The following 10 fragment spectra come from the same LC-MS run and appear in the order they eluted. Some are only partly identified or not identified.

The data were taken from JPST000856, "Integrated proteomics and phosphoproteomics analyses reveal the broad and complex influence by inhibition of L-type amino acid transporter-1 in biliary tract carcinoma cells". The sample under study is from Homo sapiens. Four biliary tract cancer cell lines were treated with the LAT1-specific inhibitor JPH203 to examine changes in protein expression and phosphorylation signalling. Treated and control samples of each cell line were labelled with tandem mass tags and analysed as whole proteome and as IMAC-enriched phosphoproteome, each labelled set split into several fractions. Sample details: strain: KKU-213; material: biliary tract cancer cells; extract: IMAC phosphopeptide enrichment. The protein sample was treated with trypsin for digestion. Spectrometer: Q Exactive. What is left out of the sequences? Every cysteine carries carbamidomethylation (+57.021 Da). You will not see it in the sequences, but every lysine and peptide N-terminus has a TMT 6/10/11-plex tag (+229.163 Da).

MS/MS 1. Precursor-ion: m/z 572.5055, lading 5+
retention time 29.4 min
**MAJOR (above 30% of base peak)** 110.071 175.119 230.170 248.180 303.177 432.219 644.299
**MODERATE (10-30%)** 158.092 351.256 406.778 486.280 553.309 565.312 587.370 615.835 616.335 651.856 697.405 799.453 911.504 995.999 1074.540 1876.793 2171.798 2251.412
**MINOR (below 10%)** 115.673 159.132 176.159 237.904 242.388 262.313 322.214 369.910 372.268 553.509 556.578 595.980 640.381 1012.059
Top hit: KRS(ph)VSHGSNHTQKPDEQR (0.85) or KRSVS(ph)HGSNHTQKPDEQR (0.05)
Calculated monoisotopic mass: 2857.4917 Da
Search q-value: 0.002
Protein: Protein PRRC2C (PRRC2C, Q9Y520)
Peak labels under the best match: 110.071 (immonium H), 158.092 (y1-NH3), 175.119 (y1), 230.170 (intact tag), 303.177 (y2), 372.268 (b2++), 406.778 (b3-H3PO4++), 432.219 (y3), 565.312 (y7++), 587.370 (internal TQK), 615.835 (y8++), 616.335 (y8++ iso1), 640.381 (b8-H3PO4++), 644.299 (y5), 697.405 (b9-H3PO4++)

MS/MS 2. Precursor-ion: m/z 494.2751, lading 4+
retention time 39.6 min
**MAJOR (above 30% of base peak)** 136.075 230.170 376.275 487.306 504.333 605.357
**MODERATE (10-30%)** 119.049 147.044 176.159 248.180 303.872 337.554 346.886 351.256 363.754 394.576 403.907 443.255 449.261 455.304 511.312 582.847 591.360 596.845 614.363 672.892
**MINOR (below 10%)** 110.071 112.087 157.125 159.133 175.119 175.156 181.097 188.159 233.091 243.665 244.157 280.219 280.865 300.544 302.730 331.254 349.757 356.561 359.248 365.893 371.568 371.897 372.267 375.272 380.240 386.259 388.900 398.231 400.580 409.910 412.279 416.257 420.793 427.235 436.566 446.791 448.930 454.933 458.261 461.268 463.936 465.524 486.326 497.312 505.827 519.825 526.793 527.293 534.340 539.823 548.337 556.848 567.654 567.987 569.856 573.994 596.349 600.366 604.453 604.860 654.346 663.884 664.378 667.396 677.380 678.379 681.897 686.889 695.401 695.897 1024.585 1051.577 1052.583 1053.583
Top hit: KRPS(ph)EGNYQK (0.99)
Calculated monoisotopic mass: 1973.0704 Da
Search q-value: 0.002
Protein: F-box/WD repeat-containing protein 11 (FBXW11, Q9UKB1)
Peak labels: 112.087 (immonium R-NH3), 136.075 (immonium Y), 230.170 (intact tag), 244.157 (y2-NH3++), 280.865 (b3+++), 359.248 (y1-NH3), 363.754 (b2-NH3++), 372.267 (b2++), 376.275 (y1), 412.279 (b3-NH3++), 420.793 (b3++), 436.566 (b7+++), 455.304 (b4-H3PO4++), 486.326 (y2-H2O), 487.306 (y2-NH3), 504.333 (y2), 519.825 (b5-H3PO4++), 548.337 (b6-H3PO4++), 605.357 (b7-H3PO4++), 654.346 (b7++), 667.396 (y3), 686.889 (b8-H3PO4++)

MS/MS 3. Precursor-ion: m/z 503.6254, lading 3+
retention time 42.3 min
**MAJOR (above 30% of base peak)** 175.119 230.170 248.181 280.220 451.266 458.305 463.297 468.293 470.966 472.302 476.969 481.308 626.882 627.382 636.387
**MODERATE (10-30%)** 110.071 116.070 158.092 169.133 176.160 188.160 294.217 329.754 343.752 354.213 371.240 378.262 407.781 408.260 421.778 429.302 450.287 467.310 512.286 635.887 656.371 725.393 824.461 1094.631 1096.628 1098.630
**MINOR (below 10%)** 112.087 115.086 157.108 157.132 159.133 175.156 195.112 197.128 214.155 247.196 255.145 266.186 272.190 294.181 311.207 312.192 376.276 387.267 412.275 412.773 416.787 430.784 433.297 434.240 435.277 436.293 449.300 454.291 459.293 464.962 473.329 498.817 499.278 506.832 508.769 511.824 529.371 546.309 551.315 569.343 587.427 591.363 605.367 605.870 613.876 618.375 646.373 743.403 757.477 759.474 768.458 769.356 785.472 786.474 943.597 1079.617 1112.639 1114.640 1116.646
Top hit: KVS(ph)STPPVR (0.95)
Calculated monoisotopic mass: 1507.8529 Da
Protein: Pecanex-like protein 3 (PCNX3, Q9H6A9)
Peak labels: 112.087 (immonium R-NH3), 157.108 (y1-H2O), 158.092 (y1-NH3), 175.119 (y1), 230.170 (intact tag), 294.181 (internal PPV), 294.217 (b1++), 343.752 (b2++), 354.213 (y3-NH3), 371.240 (y3), 378.262 (b3-H3PO4++), 421.778 (b4-H3PO4++), 451.266 (y4-NH3), 468.293 (y4), 470.966 (precursor-H3PO4+++), 472.302 (b5-H3PO4++), 512.286 (b5-H2O++), 569.343 (y5), 587.427 (b1), 656.371 (y6), 725.393 (y7-H3PO4), 824.461 (y8-H3PO4), 943.597 (b5-H3PO4)

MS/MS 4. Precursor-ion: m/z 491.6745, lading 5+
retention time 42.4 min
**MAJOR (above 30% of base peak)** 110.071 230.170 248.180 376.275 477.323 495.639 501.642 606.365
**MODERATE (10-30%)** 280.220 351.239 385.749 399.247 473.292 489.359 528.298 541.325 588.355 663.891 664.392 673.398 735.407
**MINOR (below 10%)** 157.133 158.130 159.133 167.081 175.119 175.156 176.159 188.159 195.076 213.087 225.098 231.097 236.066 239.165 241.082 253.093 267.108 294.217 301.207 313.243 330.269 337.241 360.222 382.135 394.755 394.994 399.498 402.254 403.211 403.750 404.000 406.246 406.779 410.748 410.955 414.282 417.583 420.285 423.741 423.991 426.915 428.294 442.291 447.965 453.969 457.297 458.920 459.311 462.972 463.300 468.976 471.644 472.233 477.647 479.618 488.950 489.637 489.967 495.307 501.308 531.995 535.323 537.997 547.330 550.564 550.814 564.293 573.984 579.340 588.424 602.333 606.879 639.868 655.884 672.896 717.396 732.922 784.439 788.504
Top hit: KNS(ph)LKEDHEETK (0.99)
Calculated monoisotopic mass: 2453.3338 Da
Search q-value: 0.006
Protein: Sodium-dependent phosphate transporter 1 (SLC20A1, Q8WUM9)
Peak labels: 110.071 (immonium H), 230.170 (intact tag), 239.165 (y2++), 294.217 (b1++), 351.239 (b2++), 376.275 (y1), 382.135 (internal EDH), 385.749 (b3-H3PO4++), 442.291 (b4-H3PO4++), 459.311 (y2-H2O), 477.323 (y2), 528.298 (b7+++), 573.984 (b8+++), 588.355 (y3-H2O), 602.333 (internal KED), 606.365 (y3), 717.396 (y4-H2O), 735.407 (y4)

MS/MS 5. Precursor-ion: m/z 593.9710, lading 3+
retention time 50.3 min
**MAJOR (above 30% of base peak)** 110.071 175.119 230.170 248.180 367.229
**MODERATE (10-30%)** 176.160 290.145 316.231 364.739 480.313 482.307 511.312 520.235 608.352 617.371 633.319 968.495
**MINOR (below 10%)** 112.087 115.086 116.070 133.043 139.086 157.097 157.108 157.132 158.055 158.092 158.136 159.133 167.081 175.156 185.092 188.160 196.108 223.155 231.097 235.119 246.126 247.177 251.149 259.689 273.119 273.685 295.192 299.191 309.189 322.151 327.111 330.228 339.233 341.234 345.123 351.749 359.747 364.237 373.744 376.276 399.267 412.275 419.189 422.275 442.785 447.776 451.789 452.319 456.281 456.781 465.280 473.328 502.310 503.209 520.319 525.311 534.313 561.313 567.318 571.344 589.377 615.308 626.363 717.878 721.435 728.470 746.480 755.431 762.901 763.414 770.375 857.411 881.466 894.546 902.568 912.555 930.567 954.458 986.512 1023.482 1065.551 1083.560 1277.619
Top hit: HLHPSCLGS(ph)PPLR (0.98)
Calculated monoisotopic mass: 1778.8854 Da
Protein: Growth factor receptor-bound protein 7 (GRB7, Q14451)
Peak labels: 110.071 (immonium H), 112.087 (immonium R-NH3), 133.043 (immonium C(cam)), 157.108 (y1-H2O), 158.092 (y1-NH3), 175.119 (y1), 230.170 (intact tag), 309.189 (b3++), 322.151 (internal HPS), 327.111 (internal PSC-H2O), 339.233 (a1), 345.123 (internal PSC), 367.229 (b1), 452.319 (a2), 465.280 (y4-NH3), 480.313 (b2), 482.307 (y4), 561.313 (precursor-H3PO4+++), 589.377 (a3), 608.352 (y6-H3PO4), 617.371 (b3), 721.435 (y7-H3PO4), 881.466 (y8-H3PO4), 968.495 (y9-H3PO4), 1065.551 (y10-H3PO4)

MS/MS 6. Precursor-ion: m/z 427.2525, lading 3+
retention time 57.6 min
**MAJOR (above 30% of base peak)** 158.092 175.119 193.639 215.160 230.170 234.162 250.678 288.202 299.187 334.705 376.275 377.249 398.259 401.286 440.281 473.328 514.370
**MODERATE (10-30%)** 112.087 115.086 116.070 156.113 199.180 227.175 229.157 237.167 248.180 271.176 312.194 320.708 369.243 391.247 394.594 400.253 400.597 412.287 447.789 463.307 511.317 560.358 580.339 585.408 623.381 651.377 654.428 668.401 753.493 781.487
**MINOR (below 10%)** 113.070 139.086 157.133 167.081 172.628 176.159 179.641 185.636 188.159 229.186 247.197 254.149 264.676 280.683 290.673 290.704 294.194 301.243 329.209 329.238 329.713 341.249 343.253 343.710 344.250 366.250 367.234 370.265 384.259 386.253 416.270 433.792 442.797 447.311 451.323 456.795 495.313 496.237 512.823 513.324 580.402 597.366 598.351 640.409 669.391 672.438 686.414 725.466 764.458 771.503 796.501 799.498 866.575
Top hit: RAAS(ph)ALLLR (0.99)
Calculated monoisotopic mass: 1278.7376 Da
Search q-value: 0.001
Protein: Iron-sulfur cluster assembly enzyme ISCU (ISCU, Q9H1K1)
Peak labels: 112.087 (immonium R-NH3), 158.092 (y1-NH3), 175.119 (y1), 193.639 (b1++), 229.157 (b2++), 230.170 (intact tag), 264.676 (b3++), 271.176 (y2-NH3), 288.202 (y2), 299.187 (b4-H3PO4++), 334.705 (b5-H3PO4++), 384.259 (y3-NH3), 391.247 (b6-H3PO4++), 394.594 (precursor-H3PO4+++), 401.286 (y3), 440.281 (b2-NH3), 447.789 (b7-H3PO4++), 511.317 (b3-NH3), 514.370 (y4), 585.408 (y5), 597.366 (b4-H3PO4), 654.428 (y6-H3PO4), 668.401 (b5-H3PO4), 725.466 (y7-H3PO4), 781.487 (b6-H3PO4), 796.501 (y8-H3PO4)

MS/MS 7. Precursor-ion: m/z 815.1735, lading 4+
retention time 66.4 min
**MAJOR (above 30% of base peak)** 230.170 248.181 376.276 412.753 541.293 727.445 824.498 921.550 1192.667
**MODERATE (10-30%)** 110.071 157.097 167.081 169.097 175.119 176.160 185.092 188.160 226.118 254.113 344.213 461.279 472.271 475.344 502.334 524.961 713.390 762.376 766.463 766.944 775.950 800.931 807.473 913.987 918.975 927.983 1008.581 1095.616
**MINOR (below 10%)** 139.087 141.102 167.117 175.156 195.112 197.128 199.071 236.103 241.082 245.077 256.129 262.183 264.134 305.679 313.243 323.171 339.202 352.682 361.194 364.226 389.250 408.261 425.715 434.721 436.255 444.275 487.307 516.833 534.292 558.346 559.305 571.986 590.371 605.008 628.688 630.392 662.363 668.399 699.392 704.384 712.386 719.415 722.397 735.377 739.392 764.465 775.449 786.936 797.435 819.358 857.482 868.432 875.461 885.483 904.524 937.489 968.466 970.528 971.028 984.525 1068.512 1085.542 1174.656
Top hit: NQS(ph)PTEAEKPASSSLPSSPPPQLLTR (0.90) or NQSPT(ph)EAEKPASSSLPSSPPPQLLTR (0.10)
Calculated monoisotopic mass: 3256.6746 Da
Protein: Nuclear pore complex protein Nup88 (NUP88, Q99567)
Peak labels under the best match: 141.102 (internal PA-CO), 157.097 (internal PS-CO), 167.081 (internal PS-H2O), 167.117 (internal PP-CO), 169.097 (internal PA), 175.119 (y1), 185.092 (internal PS), 195.112 (internal PP), 226.118 (internal PQ), 230.170 (intact tag), 256.129 (internal PAS), 323.171 (internal PPQ), 339.202 (internal PQL), 344.213 (b1), 364.226 (y6++), 389.250 (y3), 412.753 (y7++), 436.255 (internal PPQL), 444.275 (a2), 461.279 (y8++), 472.271 (b2), 487.307 (internal EK), 502.334 (y4), 541.293 (b3-H3PO4), 558.346 (internal AEK), 630.392 (y5), 713.390 (b9-H3PO4++), 727.445 (y6), 739.392 (b5-H3PO4), 762.376 (b9++), 797.435 (b11-H3PO4++), 807.473 (y7-NH3), 819.358 (b5-H2O), 824.498 (y7), 868.432 (b6-H3PO4), 885.483 (internal PTEAEK), 904.524 (y8-NH3), 921.550 (y8), 927.983 (b14-H3PO4++), 968.466 (b14-NH3++), 984.525 (b15-H3PO4++), 1008.581 (y9), 1068.512 (b8-H3PO4), 1095.616 (y10), 1174.656 (y11-H2O), 1192.667 (y11)

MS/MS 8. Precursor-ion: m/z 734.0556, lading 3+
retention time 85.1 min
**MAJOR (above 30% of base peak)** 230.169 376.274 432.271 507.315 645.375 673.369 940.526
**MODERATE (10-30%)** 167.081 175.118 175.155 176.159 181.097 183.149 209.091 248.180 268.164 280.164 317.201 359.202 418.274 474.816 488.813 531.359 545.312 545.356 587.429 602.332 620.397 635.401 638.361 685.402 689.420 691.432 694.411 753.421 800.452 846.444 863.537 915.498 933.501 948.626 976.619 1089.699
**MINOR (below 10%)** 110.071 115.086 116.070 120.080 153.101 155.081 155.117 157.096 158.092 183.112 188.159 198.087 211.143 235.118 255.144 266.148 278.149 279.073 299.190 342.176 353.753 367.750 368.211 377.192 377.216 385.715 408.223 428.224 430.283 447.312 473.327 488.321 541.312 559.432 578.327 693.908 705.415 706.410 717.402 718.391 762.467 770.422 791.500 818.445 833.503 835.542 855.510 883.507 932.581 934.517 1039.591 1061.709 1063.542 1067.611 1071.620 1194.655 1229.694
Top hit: KFELLPT(ph)PPLS(ph)PSR (0.99)
Calculated monoisotopic mass: 2199.1512 Da
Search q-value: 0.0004
Peak labels: 120.080 (immonium F), 158.092 (y1-NH3), 175.118 (y1), 230.169 (intact tag), 342.176 (y3-NH3), 359.202 (y3), 367.750 (b2++), 368.211 (y7-H3PO4++), 428.224 (y4-H3PO4), 432.271 (b3++), 488.813 (b4++), 541.312 (y5-H3PO4), 545.356 (b5++), 559.432 (a1), 587.429 (b1), 635.401 (b7-H3PO4++), 638.361 (y6-H3PO4), 835.542 (a3), 863.537 (b3), 948.626 (a4), 976.619 (b4), 1061.709 (a5), 1089.699 (b5)

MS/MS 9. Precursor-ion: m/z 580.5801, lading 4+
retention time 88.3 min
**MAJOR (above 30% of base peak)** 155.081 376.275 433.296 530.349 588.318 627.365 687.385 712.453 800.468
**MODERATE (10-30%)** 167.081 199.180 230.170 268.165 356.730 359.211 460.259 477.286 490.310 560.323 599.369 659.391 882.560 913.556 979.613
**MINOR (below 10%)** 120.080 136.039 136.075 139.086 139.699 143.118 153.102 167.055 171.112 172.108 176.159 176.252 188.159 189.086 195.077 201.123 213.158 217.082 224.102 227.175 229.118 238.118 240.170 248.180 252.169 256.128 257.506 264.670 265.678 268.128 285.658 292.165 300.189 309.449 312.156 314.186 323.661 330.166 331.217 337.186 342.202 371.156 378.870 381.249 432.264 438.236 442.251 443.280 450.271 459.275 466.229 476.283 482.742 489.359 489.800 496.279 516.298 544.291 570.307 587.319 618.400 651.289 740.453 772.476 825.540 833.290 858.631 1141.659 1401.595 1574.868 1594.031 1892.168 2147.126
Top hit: ETQVILLDTPGIIS(ph)PGK (0.99)
Calculated monoisotopic mass: 2318.2904 Da
Protein: GTPase Era, mitochondrial (ERAL1, O75616)
Peak labels: 143.118 (internal GI-CO), 155.081 (internal PG), 171.112 (internal GI), 189.086 (internal DT-CO), 199.180 (internal IL-CO), 201.123 (internal LD-CO), 213.158 (internal VI), 217.082 (internal DT), 227.175 (internal IL), 229.118 (internal LD), 230.170 (intact tag), 238.118 (internal TPG-H2O), 256.128 (internal TPG), 265.678 (y3++), 268.165 (internal PGI), 300.189 (y4-H3PO4++), 312.156 (internal LDT-H2O), 330.166 (internal LDT), 331.217 (a1), 342.202 (internal LLD), 356.730 (y5-H3PO4++), 359.211 (b1), 371.156 (internal DTPG), 376.275 (y1), 381.249 (internal PGII), 432.264 (a2), 433.296 (y2), 442.251 (b2-H2O), 460.259 (b2), 490.310 (y8-H3PO4++), 530.349 (y3), 560.323 (a3), 570.307 (b3-H2O), 588.318 (b3), 599.369 (y4-H3PO4), 659.391 (a4), 687.385 (b4), 712.453 (y5-H3PO4), 772.476 (a5), 800.468 (b5), 825.540 (y6-H3PO4), 882.560 (y7-H3PO4), 913.556 (b6), 979.613 (y8-H3PO4), 1141.659 (b8)

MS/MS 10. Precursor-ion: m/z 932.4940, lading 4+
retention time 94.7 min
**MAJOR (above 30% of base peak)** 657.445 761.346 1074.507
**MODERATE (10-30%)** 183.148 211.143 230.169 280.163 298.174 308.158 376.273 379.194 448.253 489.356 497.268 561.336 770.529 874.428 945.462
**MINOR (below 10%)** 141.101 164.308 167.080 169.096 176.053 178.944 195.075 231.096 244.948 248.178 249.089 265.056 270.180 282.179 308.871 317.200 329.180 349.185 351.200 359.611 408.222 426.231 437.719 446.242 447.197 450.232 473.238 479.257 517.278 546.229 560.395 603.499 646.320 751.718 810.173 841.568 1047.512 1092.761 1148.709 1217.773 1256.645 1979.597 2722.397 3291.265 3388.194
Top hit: SEAEDLAEPLSSTEGVAPLSQAPS(ph)PLAIPAIK (0.80) or none of these (0.20)
Peak labels: 141.101 (internal AP-CO), 169.096 (internal AP), 183.148 (internal PL-CO), 211.143 (internal PL), 230.169 (intact tag), 231.096 (internal TE), 265.056 (internal PS(ph)), 280.163 (internal PLS-H2O), 282.179 (internal APL), 298.174 (internal PLS), 317.200 (b1), 329.180 (internal LSQ), 376.273 (y1), 426.231 (internal PLSQ), 446.242 (b2), 489.356 (y2), 497.268 (internal PLSQA), 517.278 (b3), 546.229 (internal PS(ph)PLA), 560.395 (y3), 646.320 (b4), 657.445 (y4), 761.346 (b5), 770.529 (y5), 841.568 (y6), 874.428 (b6), 945.462 (b7), 1074.507 (b8), 1217.773 (y10-H3PO4)